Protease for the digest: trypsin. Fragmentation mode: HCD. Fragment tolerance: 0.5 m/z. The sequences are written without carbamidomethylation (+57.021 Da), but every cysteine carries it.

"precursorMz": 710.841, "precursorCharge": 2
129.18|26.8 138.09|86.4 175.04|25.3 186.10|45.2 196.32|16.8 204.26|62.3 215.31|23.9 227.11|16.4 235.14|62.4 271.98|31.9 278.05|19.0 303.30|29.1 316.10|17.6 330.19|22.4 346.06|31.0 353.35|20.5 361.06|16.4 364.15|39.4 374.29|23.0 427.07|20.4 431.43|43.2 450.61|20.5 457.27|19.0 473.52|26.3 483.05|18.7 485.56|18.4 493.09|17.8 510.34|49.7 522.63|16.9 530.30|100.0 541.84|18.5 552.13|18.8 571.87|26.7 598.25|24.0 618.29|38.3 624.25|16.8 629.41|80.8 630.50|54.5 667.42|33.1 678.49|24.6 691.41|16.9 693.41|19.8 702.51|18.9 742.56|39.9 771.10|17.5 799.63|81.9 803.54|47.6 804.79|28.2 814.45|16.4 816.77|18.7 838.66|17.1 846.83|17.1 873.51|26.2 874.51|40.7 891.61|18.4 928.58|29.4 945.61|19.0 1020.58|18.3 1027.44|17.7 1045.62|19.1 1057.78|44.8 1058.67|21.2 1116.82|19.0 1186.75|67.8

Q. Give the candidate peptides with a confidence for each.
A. M(ox)SEEEGIVVQAGR
ID confidence: very high, 99%

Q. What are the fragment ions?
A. 175.04 y1; 235.14 b2; 303.30 y3; 346.06 b3-H2O; 364.15 b3; 431.43 y4; 493.09 b4; 530.30 y5; 629.41 y6; 742.56 y7; 799.63 y8; 873.51 b8-H2O; 891.61 b8; 928.58 y9; 1057.78 y10; 1058.67 y10 M+1; 1186.75 y11

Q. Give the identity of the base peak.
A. m/z 530.30 corresponds to y5, i.e. the last 5 residues (VQAGR), charge 1+.